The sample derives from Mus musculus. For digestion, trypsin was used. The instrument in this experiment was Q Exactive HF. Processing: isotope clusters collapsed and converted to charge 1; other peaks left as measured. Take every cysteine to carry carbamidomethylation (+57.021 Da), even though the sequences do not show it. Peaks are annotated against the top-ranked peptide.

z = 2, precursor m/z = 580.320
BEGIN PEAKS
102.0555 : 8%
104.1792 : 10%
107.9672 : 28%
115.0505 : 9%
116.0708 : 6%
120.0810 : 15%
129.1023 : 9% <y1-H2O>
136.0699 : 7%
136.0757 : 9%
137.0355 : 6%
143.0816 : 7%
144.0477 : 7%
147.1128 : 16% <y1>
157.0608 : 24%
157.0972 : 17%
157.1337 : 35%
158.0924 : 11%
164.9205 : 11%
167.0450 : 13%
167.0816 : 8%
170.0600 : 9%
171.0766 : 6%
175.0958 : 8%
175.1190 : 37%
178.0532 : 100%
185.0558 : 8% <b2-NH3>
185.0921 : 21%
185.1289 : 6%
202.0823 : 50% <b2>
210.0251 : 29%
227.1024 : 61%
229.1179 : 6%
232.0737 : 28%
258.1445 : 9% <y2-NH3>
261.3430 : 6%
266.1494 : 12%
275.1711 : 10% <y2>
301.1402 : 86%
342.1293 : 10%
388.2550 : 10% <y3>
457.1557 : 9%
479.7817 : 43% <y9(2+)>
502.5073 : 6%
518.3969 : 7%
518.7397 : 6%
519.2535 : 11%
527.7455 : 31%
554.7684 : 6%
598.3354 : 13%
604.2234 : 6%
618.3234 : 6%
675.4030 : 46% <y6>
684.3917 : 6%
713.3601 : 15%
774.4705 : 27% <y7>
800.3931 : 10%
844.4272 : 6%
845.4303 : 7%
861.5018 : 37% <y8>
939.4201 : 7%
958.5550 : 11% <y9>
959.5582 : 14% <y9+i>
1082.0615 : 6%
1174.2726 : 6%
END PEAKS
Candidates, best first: {"SNPSVSSLLQK": "near certain, 99%"}
Chemical formula: C49H86N14O18
Theoretical neutral mass: 1158.6245 Da
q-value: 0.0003
Organism: Mus musculus
Precursor neutral mass: 1158.625 Da